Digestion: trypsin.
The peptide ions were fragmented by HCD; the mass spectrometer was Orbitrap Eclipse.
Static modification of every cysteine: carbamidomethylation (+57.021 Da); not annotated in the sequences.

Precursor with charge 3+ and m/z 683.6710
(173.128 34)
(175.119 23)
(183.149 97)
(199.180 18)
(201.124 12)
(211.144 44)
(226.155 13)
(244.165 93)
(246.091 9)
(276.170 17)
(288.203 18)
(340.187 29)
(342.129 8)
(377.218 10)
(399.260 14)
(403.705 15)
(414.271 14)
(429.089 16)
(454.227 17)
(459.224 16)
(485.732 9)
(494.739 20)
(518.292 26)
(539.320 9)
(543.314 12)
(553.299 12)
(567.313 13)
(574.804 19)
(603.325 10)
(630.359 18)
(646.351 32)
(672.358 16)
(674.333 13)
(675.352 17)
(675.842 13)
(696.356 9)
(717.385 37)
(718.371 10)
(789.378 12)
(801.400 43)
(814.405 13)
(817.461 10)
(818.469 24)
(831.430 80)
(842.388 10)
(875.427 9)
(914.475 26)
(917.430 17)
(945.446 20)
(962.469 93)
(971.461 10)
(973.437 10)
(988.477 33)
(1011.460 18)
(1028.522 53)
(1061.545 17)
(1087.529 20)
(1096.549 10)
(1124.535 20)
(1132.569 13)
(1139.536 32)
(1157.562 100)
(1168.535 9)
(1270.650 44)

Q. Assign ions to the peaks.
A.
y1+ +R: 175.119
y2+ +I: 288.203
y4+ +TE: 518.292
y5+ +Q: 646.351
y6+ +A: 717.385
y7+ +N: 831.430
y8+ +M: 962.469
y9+ +V: 1061.545
y10+ +A: 1132.569
b2+ +FK: 276.170
b3+ +T: 377.218
b7+: 789.378
b8+ +Q: 917.430
b8++: 459.224
b9+ +A: 988.477
b9++: 494.739
b10+ +V: 1087.529
y7-NH3+: 814.405
y8-NH3+: 945.446
b9-H2O++: 485.732
internal PED: 342.129

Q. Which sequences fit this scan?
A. FKTPEDAQAVMNAQTEIR
Conf.: high

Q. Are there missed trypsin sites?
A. The sequence shows 1: after K2.

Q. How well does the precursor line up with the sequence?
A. Compared with the calculated m/z (683.6738), the error amounts to -4.2 ppm.

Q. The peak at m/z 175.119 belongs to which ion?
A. mz=175.119; ion=y1+; description=the last residue (R), charge 1+